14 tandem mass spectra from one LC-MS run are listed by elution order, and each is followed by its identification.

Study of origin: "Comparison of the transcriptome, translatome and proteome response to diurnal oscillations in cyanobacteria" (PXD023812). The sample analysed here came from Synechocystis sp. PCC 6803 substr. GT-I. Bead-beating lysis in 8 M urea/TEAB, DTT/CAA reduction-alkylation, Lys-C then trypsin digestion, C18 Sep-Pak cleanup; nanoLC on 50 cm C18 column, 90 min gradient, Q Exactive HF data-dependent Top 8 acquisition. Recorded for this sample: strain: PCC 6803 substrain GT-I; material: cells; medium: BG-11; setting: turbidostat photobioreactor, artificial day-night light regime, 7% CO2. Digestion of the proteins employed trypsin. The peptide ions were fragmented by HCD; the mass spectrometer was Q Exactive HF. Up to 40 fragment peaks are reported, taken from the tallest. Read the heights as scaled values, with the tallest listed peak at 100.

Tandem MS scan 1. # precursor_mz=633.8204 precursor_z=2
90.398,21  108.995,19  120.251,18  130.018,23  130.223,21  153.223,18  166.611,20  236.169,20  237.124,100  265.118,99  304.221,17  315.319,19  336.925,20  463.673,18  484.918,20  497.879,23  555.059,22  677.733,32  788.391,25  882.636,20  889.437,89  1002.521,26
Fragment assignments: y7 788.39, y8 +T 889.44, y9 +L 1002.52, b2 +TY 265.12, a2 237.12
Top candidate: TYLTTGPQETR (prob. 90%)
Bonds covered: 3 of 10

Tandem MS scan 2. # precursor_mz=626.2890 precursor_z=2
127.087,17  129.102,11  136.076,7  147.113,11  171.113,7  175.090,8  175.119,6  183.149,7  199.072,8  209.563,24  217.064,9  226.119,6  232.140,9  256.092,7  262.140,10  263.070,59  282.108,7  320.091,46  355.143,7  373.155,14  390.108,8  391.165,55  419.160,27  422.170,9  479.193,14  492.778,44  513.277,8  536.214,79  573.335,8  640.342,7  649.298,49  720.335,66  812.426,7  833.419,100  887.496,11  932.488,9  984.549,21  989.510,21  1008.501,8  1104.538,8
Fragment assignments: y1 +K 147.11, y2 +D 262.14, y3 +C(cam) 422.17, y4 +G 479.19, y5 +G 536.21, y6 +I 649.30, y7 +A 720.34, y8 +L 833.42, y9 +V 932.49, y10 +G 989.51, y11 +D 1104.54, b2 +M(ox)D 263.07, b3 +G 320.09, b4 +V 419.16, y1-H2O 129.10, b2-CH4SO 199.07, b3-CH4SO 256.09, a4 391.17, internal IG 171.11, internal GGC(cam)D 390.11
Top candidate: M(ox)DGVLAIGGC(cam)DK (prob. 99%)
Bonds covered: 11 of 11

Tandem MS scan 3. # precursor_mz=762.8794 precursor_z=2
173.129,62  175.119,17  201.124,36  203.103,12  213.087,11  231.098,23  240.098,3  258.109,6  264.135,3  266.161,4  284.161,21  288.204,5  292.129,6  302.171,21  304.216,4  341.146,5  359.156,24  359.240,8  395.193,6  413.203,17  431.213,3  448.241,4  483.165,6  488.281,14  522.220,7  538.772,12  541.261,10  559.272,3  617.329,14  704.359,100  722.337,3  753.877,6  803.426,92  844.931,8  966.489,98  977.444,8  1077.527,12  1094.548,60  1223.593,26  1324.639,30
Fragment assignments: y1 +R 175.12, y2 +L 288.20, y3 +A 359.24, y4 +E 488.28, y5 +E 617.33, y6 +S 704.36, y7 +V 803.43, y8 +Y 966.49, y9 +Q 1094.55, y10 +E 1223.59, y11 +T 1324.64, b2 +SL 201.12, b3 +T 302.17, b4 +E 431.21, b5 +Q 559.27, b6 +Y 722.34, y9-NH3 1077.53, y9-H2O++ 538.77, b3-H2O 284.16, b4-H2O 413.20, b5-H2O 541.26, a2 173.13, precursor-H2O++ 753.88, internal TE-CO 203.10, internal TE-H2O 213.09, internal TE 231.10, internal EQ-H2O 240.10, internal EQ 258.11, internal QY-CO 264.14, internal QY 292.13, internal TEQ-H2O 341.15, internal TEQ 359.16, internal TEQY 522.22
Top candidate: SLTEQYVSEEALR (prob. 99%)
Bonds covered: 11 of 12

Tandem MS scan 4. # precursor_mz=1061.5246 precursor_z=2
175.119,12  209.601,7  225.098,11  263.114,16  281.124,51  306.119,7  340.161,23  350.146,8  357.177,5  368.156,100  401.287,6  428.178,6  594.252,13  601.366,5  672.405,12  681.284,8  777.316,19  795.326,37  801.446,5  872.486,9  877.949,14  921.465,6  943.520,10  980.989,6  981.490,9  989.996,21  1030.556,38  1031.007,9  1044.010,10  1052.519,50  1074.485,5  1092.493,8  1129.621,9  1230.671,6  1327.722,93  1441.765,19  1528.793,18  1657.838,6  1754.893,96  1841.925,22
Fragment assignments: y1 +R 175.12, y3 +LI 401.29, y5 +AE 601.37, y6 +A 672.41, y7 +E 801.45, y8 +A 872.49, y9 +A 943.52, y10 +S 1030.56, y11 +V 1129.62, y12 +T 1230.67, y13 +P 1327.72, y14 +N 1441.77, y15 +S 1528.79, y16 +E 1657.84, y17 +P 1754.89, y17++ 877.95, y18 +S 1841.93, y18++ 921.47, y19++ +H 990.00, b2 +(ac)-TH 281.12, b3 +S 368.16, b5 +PE 594.25, b6 +S 681.28, b7 +N 795.33, b10 +PTV 1092.49, y19-H2O++ 980.99, y19-NH3++ 981.49, b2-H2O 263.11, b3-H2O 350.15, b7-H2O 777.32, b10-H2O 1074.49, a3 340.16, precursor-H2O++ 1052.52, internal HS 225.10, internal PESN 428.18
Top candidate: (ac)-THSPESNPTVSAAEAAELIR (prob. 99%)
Bonds covered: 17 of 19

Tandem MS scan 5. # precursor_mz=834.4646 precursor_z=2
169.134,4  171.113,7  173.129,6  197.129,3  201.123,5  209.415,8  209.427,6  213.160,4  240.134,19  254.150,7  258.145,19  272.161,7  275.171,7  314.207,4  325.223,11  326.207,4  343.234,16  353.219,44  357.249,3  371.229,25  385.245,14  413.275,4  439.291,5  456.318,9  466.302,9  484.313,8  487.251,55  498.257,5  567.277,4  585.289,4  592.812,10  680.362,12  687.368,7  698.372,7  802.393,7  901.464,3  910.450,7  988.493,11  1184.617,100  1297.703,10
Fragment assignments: y2 +QK 275.17, y4 +PD 487.25, y6 +SI 687.37, y7 +D 802.39, y8 +V 901.46, y9 +S 988.49, y11 +PV 1184.62, y11++ 592.81, y12 +I 1297.70, b2 +VA 171.11, b3 +S 258.15, b4 +I 371.23, b5 +I 484.31, b3-H2O 240.13, b4-H2O 353.22, b5-H2O 466.30, a4 343.23, a5 456.32, internal PV-CO 169.13, internal SI-CO 173.13, internal PV 197.13, internal SI 201.12, internal ASI-H2O 254.15, internal ASI 272.16, internal SII 314.21, internal ASII 385.25, internal PVSVD 498.26, internal PVSVDS 585.29
Top candidate: VASIIPVSVDSIPDQK (prob. 99%)
Bonds covered: 10 of 15

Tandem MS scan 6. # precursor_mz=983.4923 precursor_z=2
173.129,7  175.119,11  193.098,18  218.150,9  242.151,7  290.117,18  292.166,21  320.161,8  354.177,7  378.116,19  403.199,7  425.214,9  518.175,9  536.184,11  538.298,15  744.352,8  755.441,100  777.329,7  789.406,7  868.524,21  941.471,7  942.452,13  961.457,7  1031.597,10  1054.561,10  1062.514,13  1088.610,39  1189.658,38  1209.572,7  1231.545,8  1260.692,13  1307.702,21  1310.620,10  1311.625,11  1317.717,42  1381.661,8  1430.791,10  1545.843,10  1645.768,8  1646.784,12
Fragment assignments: y2 +AK 218.15, y8 755.44, y9 +L 868.52, y10 +Y 1031.60, y11 +G 1088.61, y12 +T 1189.66, y13 +A 1260.69, y14 +G 1317.72, y15 +L 1430.79, y16 +D 1545.84, b3 +SAM 290.12, b5 +MD 536.18, b8 +LGA 777.33, b5-H2O 518.18, internal LGA 242.15, internal PGAQ 354.18, internal MMD 378.12, internal PGAQA 425.21, internal PGAQAI 538.30
Top candidate: SAMMDLGATGYLPGAQAIAK (prob. 99%)
Bonds covered: 11 of 19

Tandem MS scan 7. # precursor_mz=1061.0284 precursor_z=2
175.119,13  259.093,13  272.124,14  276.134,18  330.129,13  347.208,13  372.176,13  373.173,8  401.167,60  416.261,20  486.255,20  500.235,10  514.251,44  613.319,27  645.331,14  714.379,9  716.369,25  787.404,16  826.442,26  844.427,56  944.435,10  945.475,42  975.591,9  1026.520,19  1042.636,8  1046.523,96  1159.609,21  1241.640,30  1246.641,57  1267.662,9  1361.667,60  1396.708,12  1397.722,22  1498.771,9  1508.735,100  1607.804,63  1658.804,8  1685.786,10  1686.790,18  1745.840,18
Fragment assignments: y1 +R 175.12, y3 +LQ 416.26, y5 +ND 645.33, y6 +A 716.37, y7 +A 787.40, y8 +G 844.43, y9 +T 945.48, y10 +T 1046.52, y11 +I 1159.61, y12 +S 1246.64, y13 +D 1361.67, y14 +F 1508.74, y15 +V 1607.80, b3 +AAE 272.12, b4 +E 401.17, b5 +I 514.25, b6 +V 613.32, b9-H2O 944.44, a4 373.17, a5 486.26, internal EE 259.09, internal AEE 330.13, internal EEI 372.18
Top candidate: AAEEIVFDSITTGAANDLQR (prob. 99%)
Bonds covered: 15 of 19
Likely also present: NC(cam)FGFVEQIAEPVEQTPR/2 at m/z 1061.01, with y7 826.44, y9 1026.52, y11 1267.66, y12 1396.71

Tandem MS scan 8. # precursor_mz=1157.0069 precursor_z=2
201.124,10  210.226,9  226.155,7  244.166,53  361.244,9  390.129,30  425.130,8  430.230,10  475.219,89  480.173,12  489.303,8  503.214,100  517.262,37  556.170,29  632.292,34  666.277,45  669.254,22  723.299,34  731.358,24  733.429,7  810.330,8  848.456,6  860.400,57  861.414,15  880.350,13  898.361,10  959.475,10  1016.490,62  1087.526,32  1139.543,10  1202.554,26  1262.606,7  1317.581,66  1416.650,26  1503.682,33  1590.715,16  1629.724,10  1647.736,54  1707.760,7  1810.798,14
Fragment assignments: y2 +PK 244.17, y4 +GE 430.23, y5 +S 517.26, y6 +D 632.29, y7 +V 731.36, y8 +E 860.40, y9 +V 959.48, y10 +G 1016.49, y11 +A 1087.53, y12 +D 1202.55, y13 +D 1317.58, y14 +V 1416.65, y15 +S 1503.68, y16 +S 1590.72, y17 +G 1647.74, y18 +Y 1810.80, b3 +(pyro)-QYD 390.13, b4 +I 503.21, b5 +Y 666.28, b6 +G 723.30, b7 +S 810.33, y2-H2O 226.16, y17-H2O 1629.72, a4 475.22
Top candidate: (pyro)-QYDIYGSSVDDAGVEVDSGEPK (prob. 99%)
Bonds covered: 17 of 21

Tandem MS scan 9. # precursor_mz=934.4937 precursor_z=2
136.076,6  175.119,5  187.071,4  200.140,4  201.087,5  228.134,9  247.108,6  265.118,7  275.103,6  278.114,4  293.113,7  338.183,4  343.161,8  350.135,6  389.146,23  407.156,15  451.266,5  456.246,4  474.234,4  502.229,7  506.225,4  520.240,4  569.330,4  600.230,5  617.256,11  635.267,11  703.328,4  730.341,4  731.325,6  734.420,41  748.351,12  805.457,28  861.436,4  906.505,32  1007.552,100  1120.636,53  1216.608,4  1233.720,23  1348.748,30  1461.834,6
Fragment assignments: y1 +R 175.12, y2 +Y 338.18, y3 +I 451.27, y6 +PSV 734.42, y7 +A 805.46, y8 +T 906.51, y9 +T 1007.55, y10 +I 1120.64, y11 +L 1233.72, y12 +D 1348.75, y13 +L 1461.83, b2 +EY 293.11, b3 +N 407.16, b4 +L 520.24, b5 +D 635.27, b6 +L 748.35, b7 +I 861.44, b2-H2O 275.10, b3-H2O 389.15, b4-H2O 502.23, b5-H2O 617.26, b6-H2O 730.34, b6-NH3 731.33, a2 265.12, internal NL-CO 200.14, internal NL 228.13, internal YN 278.11, internal NLD 343.16, internal NLDL 456.25, internal YNLD 506.23, immonium Y 136.08
Top candidate: EYNLDLITTAPSVIYR (prob. 99%)
Bonds covered: 12 of 15

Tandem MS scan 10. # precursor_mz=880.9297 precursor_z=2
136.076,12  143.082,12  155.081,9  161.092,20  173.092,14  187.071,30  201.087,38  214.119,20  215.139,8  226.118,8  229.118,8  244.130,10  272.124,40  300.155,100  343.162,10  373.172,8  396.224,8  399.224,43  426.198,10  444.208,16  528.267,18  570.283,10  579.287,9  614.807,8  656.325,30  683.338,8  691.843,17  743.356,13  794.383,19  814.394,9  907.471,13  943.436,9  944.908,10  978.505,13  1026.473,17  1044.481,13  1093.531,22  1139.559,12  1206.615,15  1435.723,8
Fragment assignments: y2 +AA 161.09, b2 +DA 187.07, b3 +L 300.16, b4 +V 399.22, b5 +E 528.27, b6 +Q 656.33, b7 +S 743.36, b8 +A 814.39, b9 +E 943.44, b10 +T 1044.48, y2-H2O 143.08, y3-H2O 272.12, y4-H2O 343.16, b10-H2O 1026.47, b11-H2O 1139.56, internal AT-H2O 155.08, internal AT 173.09, internal AE 201.09, internal TI 215.14, internal ATA-H2O 226.12, internal VE 229.12, internal ATA 244.13, internal TAAE 373.17, internal VEQS 444.21
Top candidate: DALVEQSAETIATAAEAA (prob. 99%)
Bonds covered: 10 of 17

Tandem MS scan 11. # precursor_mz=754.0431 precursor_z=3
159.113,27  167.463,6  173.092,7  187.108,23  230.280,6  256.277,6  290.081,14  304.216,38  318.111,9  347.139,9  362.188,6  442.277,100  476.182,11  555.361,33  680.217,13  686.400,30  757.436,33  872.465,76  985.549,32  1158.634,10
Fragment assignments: y4 442.28, y5 +I 555.36, y6 +M 686.40, y7 +A 757.44, y8 +D 872.47, y9 +I 985.55, b2 +SV 187.11, b3 +C(cam) 347.14, b4 +E 476.18, a2 159.11, internal TA 173.09, internal C(cam)E 290.08, internal DAM 318.11
Top candidate: SVC(cam)EPMQTGITAIDAMIPIGR (prob. 90%)
Bonds covered: 9 of 20

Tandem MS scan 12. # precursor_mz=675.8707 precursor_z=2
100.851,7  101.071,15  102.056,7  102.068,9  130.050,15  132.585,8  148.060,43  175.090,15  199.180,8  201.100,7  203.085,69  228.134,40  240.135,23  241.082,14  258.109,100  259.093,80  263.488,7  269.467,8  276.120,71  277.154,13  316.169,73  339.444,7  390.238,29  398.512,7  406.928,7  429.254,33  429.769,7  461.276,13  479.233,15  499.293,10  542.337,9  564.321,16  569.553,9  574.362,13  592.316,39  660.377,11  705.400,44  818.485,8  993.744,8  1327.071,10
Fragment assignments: y1 +E 148.06, y2 +Q 276.12, b2 +MA 203.09, b3 +L 316.17, b4 +L 429.25, b5 +Y 592.32, b6 +L 705.40, b7 +L 818.49, y1-H2O 130.05, y2-H2O 258.11, y2-NH3 259.09, a2 175.09, a5 564.32, internal VQ 228.13, internal LY 277.15, internal LLY 390.24, internal ALLY 461.28, immonium Q 101.07, immonium E 102.06
Top candidate: MALLYLLGTVQE (prob. 99%)
Bonds covered: 8 of 11

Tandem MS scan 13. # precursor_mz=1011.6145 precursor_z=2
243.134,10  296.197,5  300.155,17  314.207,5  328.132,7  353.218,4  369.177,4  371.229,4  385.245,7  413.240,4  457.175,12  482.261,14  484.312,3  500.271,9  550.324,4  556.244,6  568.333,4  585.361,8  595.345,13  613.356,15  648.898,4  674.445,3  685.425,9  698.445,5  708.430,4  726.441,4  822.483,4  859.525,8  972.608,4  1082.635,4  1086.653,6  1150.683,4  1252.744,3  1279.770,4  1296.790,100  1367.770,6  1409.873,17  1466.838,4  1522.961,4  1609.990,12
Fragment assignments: y6 674.45, y8 +GQ 859.53, y9 +L 972.61, y10 +N 1086.65, y12 +PL 1296.79, y12++ 648.90, y13 +L 1409.87, y14 +L 1522.96, y15 +S 1609.99, b2 +LE 243.13, b3 +G 300.16, b4 +I 413.24, b5 +S 500.27, b6 +L 613.36, b7 +L 726.44, y12-NH3 1279.77, b5-H2O 482.26, b6-H2O 595.35, b7-H2O 708.43, a4 385.25, a6 585.36, a7 698.45, internal ISL-H2O 296.20, internal ISL 314.21, internal GISL 371.23
Top candidate: LEGISLLPLNLGQTLSLLK (prob. 99%)
Bonds covered: 10 of 18

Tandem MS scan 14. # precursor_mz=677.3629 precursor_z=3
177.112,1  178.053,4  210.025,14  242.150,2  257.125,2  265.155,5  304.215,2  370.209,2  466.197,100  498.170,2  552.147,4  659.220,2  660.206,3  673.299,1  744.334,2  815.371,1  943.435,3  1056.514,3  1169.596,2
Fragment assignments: y2 +FV 265.16, b6 673.30, b7 +A 744.33, b8 +A 815.37, b9 +Q 943.44, b10 +L 1056.51, b11 +I 1169.60
Top candidate: MEGVQQAAQLIQQLQVFV (prob. 90%)
Bonds covered: 7 of 17